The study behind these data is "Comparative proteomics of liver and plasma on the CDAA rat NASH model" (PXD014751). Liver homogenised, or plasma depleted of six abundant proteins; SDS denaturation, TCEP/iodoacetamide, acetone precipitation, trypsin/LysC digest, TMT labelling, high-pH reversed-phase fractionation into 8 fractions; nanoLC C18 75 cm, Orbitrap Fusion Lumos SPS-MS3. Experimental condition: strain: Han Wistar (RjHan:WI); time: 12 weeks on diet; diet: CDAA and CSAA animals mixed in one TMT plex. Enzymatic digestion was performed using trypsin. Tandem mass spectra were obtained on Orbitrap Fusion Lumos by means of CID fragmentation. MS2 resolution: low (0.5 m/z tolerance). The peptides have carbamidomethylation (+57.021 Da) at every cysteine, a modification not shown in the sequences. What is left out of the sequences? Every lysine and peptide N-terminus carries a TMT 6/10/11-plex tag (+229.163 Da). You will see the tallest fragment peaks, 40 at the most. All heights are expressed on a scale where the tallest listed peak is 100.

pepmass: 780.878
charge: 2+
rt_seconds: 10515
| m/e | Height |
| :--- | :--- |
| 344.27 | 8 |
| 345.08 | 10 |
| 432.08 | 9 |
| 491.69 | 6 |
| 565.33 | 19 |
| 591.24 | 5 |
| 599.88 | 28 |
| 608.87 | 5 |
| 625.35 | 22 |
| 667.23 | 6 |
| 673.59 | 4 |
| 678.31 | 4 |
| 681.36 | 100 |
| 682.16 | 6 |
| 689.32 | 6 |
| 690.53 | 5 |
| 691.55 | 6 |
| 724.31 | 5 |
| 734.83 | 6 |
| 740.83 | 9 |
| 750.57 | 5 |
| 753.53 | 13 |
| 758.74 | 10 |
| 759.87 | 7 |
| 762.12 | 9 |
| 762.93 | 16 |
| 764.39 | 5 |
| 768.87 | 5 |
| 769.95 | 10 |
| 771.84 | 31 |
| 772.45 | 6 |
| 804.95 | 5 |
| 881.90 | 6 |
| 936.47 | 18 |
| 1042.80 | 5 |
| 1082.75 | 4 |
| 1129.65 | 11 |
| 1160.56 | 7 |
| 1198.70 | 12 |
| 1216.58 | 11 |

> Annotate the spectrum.
345.08  y2 +YY
432.08  y3 +S
936.47  y7
344.27  b1 +N
625.35  b4 +PAI
753.53  b5 +Q
1129.65  b8 +NDF
1216.58  b9 +S
1198.70  b9-H2O
771.84  p-H2O++

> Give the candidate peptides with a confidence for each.
NPAIQNDFSYY
Conf.: high